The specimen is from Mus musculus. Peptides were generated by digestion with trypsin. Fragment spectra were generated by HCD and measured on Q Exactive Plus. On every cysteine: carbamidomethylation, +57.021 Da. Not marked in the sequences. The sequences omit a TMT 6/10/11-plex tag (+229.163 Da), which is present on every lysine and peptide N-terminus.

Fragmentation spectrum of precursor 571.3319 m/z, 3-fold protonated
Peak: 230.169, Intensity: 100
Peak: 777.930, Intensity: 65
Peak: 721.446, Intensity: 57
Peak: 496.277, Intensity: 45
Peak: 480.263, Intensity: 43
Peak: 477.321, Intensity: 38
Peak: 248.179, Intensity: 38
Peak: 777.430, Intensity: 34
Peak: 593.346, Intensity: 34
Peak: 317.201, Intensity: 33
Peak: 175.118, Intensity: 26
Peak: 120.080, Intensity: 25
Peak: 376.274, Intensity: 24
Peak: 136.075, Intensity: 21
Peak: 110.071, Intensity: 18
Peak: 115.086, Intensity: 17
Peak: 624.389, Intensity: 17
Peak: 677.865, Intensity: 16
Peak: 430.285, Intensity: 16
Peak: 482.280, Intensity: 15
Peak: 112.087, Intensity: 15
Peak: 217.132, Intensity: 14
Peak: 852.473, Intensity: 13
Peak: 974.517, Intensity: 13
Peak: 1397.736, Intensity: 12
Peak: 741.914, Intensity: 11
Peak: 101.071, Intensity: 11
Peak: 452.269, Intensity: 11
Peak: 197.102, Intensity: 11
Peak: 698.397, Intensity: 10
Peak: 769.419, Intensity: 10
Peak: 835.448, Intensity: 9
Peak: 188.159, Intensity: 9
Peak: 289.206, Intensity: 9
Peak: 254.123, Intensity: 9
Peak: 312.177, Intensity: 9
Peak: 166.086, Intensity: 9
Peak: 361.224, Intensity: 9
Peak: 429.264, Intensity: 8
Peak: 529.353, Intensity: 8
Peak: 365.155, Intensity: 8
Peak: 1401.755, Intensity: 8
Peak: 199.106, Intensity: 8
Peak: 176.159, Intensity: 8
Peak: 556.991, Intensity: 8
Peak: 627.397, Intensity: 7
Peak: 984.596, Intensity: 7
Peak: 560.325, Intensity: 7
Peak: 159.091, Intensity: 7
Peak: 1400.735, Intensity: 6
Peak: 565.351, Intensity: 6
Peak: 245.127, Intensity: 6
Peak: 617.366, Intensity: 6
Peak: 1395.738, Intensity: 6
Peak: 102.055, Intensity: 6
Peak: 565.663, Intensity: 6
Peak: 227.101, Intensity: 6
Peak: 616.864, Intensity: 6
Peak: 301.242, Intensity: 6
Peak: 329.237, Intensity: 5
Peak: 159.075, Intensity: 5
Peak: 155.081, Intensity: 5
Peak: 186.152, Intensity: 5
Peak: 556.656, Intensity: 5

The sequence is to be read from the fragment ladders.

Precursor: m/z 571.3319; charge: 3+; neutral mass: 1710.974 Da.

y series, read from the C-terminus, beginning at water plus a proton (19.018):
y1 376.274: +357.256 = K(+229.16)
y2 477.321: +101.047 = T
y3 624.389: +147.068 = F
y4 721.446: +97.057 = P
What is left from the last y ion to MH+: 990.54 = a gap, not read here

b series, N-terminal residue first, counted from a proton (1.007):
b1 317.201: +316.194 = S with the terminal +229.16
b2 480.263: +163.062 = Y
b3 593.346: +113.083 = L/I
b? 835.448: +242.102 = a gap consistent with N + Q

b 835.448 plus y 721.446 differs from the neutral mass plus two protons by 156.09 = R

Combined: SYL(242.102 Da)RPFTK. These steps give only the mass of each gap. Any L could be I.

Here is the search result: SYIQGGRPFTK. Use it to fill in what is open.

242.102: QGG, 242.102 by calculation
Whole peptide: calculated 1710.982 Da, measured 1710.974.

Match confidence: high
Matched peaks: 101.071: imm Q; 112.087: imm R-NH3; 120.080: imm F; 136.075: imm Y; 217.132: PF-CO internal; 230.169: intact tag; 245.127: PF internal; 289.206: a1+; 317.201: b1+; 361.224: y4++; 376.274: y1+; 452.269: a2+; 477.321: y2+; 480.263: b2+; 496.277: b7++; 560.325: y8++; 565.351: a3+; 593.346: b3+; 616.864: y9++; 617.366: y9++ isotope; 624.389: y3+; 698.397: y10++; 721.446: y4+; 835.448: b6+; 974.517: b7-NH3+